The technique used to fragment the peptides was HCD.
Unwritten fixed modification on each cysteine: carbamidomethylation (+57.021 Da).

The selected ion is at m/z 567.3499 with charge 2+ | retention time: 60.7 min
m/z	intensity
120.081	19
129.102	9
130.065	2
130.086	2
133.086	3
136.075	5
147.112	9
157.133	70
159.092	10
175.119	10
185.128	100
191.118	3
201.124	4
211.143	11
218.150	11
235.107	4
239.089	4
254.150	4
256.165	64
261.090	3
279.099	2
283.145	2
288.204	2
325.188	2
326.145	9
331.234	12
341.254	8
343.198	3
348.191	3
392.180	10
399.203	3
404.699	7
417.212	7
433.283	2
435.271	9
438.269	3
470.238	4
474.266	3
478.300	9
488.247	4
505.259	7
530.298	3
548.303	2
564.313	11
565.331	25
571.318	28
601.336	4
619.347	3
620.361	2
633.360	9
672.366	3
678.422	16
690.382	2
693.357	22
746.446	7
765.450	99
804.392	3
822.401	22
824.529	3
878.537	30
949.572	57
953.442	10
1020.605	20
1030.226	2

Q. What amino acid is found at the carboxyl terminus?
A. K = lysine.

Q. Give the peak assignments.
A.
147.112	y1 +K
218.150	y2 +A
331.234	y3 +I
478.300	y4 +F
565.331	y5 +S
678.422	y6 +L
765.450	y7 +S
878.537	y8 +L
949.572	y9 +A
1020.605	y10 +A
185.128	b2 +LA
256.165	b3 +A
129.102	y1-H2O
130.086	y1-NH3
201.124	y2-NH3
548.303	y5-NH3
438.269	b5-H2O
157.133	a2
235.107	int. SF
343.198	int. AALS
348.191	int. LSF
120.081	F immonium

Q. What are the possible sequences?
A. LAALSLSFIAK
Estimated confidence: near certain, 99%

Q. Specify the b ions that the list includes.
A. b2 and b3.